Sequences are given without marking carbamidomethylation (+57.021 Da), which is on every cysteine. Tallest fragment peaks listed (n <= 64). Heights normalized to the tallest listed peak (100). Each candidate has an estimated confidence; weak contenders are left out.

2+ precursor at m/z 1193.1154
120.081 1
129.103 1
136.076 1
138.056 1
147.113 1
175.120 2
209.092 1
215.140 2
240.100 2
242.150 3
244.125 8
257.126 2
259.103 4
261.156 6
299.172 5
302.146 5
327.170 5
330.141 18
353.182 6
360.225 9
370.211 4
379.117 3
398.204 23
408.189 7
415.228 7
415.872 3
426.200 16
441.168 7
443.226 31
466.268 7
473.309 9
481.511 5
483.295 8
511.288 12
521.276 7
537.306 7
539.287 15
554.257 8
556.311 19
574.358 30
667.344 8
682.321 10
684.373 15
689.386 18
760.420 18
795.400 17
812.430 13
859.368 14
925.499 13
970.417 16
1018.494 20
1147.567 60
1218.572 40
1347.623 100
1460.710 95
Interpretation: GSNALIQQLLEAEEEADTIVNK
Confidence in the match: 0.99
Mods: none
Elemental formula: C101H169N27O39
Backbone bonds with an ion: 18 of 21
Protein: V-type proton ATPase subunit G (BN1205_005430, B9PPX9)
Location: 6-27
Organism: Toxoplasma gondii
Observed mass: 2384.216 Da
Order not fixed by the main ion series: G1-N3
Peak labels: y1 (147.11), y2 (261.16), y3 (360.23), y4 (473.31), y5 (574.36), y6 (689.39), y7 (760.42), y9 (1018.49), y10 (1147.57), y11 (1218.57), y12 (1347.62), y13 (1460.71), b3 (259.10), b4 (330.14), b5 (443.23), b6 (556.31), b7 (684.37), b8 (812.43), b9 (925.50), y1-H2O (129.10), y2-NH3 (244.13), b5-NH3 (426.20), b6-NH3 (539.29), b7-NH3 (667.34), b8-NH3 (795.40), a4 (302.15), a5 (415.23), internal TI (215.14), internal IQ (242.15), internal QQ (257.13), internal NAL (299.17), internal IQQ (370.21), internal LIQQ (483.30)

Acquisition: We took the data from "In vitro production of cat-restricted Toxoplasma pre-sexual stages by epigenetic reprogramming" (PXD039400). Organisms in this study: Homo sapiens and Toxoplasma gondii RH. Sample details: strain: RH AP2XII-1 mAID / AP2XI-2 mAID; material: infected human foreskin fibroblast cells; genotype: AP2XII-1 and AP2XI-2 conditional double knockdown (auxin-inducible degron); treatment: indole-3-acetic acid (AP2 depletion); time: 48 h; medium: DMEM with 10% fetal bovine serum. The proteins underwent trypsin digestion. Recorded on Q Exactive HF.